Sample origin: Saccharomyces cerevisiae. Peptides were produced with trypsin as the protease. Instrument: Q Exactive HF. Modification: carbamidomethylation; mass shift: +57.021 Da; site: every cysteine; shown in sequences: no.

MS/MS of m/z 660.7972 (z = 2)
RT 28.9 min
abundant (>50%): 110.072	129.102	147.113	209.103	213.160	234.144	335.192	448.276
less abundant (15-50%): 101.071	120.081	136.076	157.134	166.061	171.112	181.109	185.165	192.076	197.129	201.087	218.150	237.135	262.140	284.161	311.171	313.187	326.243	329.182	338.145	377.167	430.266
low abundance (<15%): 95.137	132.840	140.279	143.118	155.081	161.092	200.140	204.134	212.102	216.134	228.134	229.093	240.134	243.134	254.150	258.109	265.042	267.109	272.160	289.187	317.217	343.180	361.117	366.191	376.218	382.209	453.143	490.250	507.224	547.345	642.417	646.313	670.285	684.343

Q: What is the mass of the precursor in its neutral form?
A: It is 1319.580 Da, since (m/z − 1.00728) × 2 gives that value.

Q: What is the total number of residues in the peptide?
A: The peptide has 11 residues.

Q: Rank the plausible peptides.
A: AHELAEYCEAK (99%)

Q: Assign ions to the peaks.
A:
110.072  immonium H
129.102  y1-18
136.076  immonium Y
147.113  y1
181.109  a2
200.140  y2-18
209.103  b2
218.150  y2
329.182  y3-18
338.145  b3
361.117  int. CEA
453.143  int. EYC
507.224  y4
670.285  y5

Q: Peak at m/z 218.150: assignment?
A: The ion y2 gives the peak at m/z 218.150; it corresponds to the last 2 residues (AK), charge 1+.